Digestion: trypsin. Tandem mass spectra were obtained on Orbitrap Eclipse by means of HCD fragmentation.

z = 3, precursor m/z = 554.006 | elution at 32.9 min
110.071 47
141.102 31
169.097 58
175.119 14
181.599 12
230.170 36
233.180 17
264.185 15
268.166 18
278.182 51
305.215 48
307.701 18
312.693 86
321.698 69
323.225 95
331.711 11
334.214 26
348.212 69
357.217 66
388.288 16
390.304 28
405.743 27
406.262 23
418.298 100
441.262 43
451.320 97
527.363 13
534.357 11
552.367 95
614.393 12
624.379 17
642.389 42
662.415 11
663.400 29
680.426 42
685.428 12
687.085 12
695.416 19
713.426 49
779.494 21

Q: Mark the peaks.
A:
| m/z | ion |
|---|---|
| 451.320 | y1 +K(tmtpro) |
| 552.367 | y2 +T |
| 680.426 | y3 +Q |
| 779.494 | y4 +V |
| 418.298 | b1 +(tmtpro)-L |
| 278.182 | b2²⁺ +H |
| 642.389 | b3 +S |
| 321.698 | b3²⁺ |
| 713.426 | b4 +A |
| 357.217 | b4²⁺ |
| 405.743 | b5²⁺ +P |
| 441.262 | b6²⁺ +A |
| 534.357 | y2-H2O |
| 662.415 | y3-H2O |
| 663.400 | y3-NH3 |
| 331.711 | y3-H2O²⁺ |
| 624.379 | b3-H2O |
| 312.693 | b3-H2O²⁺ |
| 695.416 | b4-H2O |
| 348.212 | b4-H2O²⁺ |
| 390.304 | a1 |
| 527.363 | a2 |
| 614.393 | a3 |
| 685.428 | a4 |
| 141.102 | AP-CO internal |
| 169.097 | AP internal |
| 268.166 | PAV internal |
| 110.071 | imm H |
| 305.215 | cleaved tag |

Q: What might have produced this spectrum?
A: (tmtpro)-LHSAPAVQTK(tmtpro)
Certainty: 99%